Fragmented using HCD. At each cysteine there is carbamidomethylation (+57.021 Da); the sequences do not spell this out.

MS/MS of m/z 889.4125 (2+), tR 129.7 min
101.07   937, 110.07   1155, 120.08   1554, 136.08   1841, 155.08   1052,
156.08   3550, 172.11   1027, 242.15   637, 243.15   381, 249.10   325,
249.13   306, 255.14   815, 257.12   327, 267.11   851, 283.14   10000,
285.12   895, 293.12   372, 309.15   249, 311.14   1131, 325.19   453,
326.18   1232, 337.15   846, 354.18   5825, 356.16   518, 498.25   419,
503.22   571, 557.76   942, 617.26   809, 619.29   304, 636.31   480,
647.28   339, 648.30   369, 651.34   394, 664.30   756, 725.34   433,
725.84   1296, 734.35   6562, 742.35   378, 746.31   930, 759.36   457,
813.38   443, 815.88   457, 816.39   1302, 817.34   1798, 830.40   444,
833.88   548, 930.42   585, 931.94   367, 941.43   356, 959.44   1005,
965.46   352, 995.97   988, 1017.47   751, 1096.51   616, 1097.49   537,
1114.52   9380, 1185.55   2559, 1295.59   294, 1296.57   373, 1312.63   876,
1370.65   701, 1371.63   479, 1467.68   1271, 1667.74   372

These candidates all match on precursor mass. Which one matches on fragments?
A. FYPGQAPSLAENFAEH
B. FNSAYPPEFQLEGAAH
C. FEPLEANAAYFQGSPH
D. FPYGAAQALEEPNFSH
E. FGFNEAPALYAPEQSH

A

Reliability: confident
Labelled peaks: 156.08: y1, 285.12: y2, 356.16: y3, 503.22: y4, 617.26: y5, 746.31: y6, 817.34: y7, 930.42: y8, 1017.47: y9, 1114.52: y10, 557.76: y10(2+), 1185.55: y11, 1370.65: y13, 1467.68: y14, 734.35: y14(2+), 815.88: y15(2+), 311.14: b2, 664.30: b6, 267.11: y2-H2O, 1096.51: y10-H2O, 1097.49: y10-NH3, 1295.59: y12-H2O, 1296.57: y12-NH3, 648.30: y12-H2O(2+), 725.34: y14-H2O(2+), 725.84: y14-NH3(2+), 293.12: b2-H2O, 647.28: b6-NH3, 283.14: a2, 636.31: a6, 155.08: int(PG), 257.12: int(GQA), 354.18: int(PGQA), 498.25: int(PSLAE), 101.07: Imm-Q, 110.07: Imm-H, 120.08: Imm-F, 136.08: Imm-Y